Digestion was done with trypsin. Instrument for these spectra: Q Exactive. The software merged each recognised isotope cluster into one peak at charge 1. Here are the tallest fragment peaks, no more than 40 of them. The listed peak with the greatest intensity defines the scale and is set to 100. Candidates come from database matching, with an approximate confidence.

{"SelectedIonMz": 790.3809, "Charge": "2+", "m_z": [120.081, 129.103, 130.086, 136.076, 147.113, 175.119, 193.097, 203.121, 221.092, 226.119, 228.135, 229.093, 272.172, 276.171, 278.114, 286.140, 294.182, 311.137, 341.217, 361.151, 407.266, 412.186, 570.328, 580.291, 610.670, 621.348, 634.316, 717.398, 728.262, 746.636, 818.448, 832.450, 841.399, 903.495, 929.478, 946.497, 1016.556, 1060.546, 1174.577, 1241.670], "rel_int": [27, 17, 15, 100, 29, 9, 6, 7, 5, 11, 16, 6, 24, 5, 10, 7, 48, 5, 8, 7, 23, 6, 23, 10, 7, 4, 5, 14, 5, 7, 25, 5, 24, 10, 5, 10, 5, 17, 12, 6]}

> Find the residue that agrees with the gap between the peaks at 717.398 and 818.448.
Gap of 101.050 observed, consistent with residue mass 101.048 for threonine (T).

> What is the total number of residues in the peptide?
Number of residues: 13.

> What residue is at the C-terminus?
Lysine, symbol K.

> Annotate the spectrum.
147.113 = y1; 294.182 = y2; 407.266 = y3; 570.328 = y4; 717.398 = y5; 818.448 = y6; 946.497 = y7; 1060.546 = y8; 129.103 = y1-18; 130.086 = y1-17; 276.171 = y2-18; 929.478 = y7-17; 193.097 = int(GY-28); 221.092 = int(GY); 229.093 = int(NN); 278.114 = int(YN); 311.137 = int(FY); 412.186 = int(TFY); 120.081 = immonium F; 136.076 = immonium Y

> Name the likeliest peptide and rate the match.
AGYNNNQTFYLFK [99%]

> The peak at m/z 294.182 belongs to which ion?
The ion at m/z 294.182 is y2, corresponding to the last 2 residues (FK), charge 1+.

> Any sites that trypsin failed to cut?
There are none.

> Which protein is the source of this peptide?
Dynein assembly factor with WD repeat domains 1 (Tb08.29H22.320, Q57W14), residues 77 to 89.

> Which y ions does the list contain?
y1, y2, y3, y4, y5, y6, y7 and y8.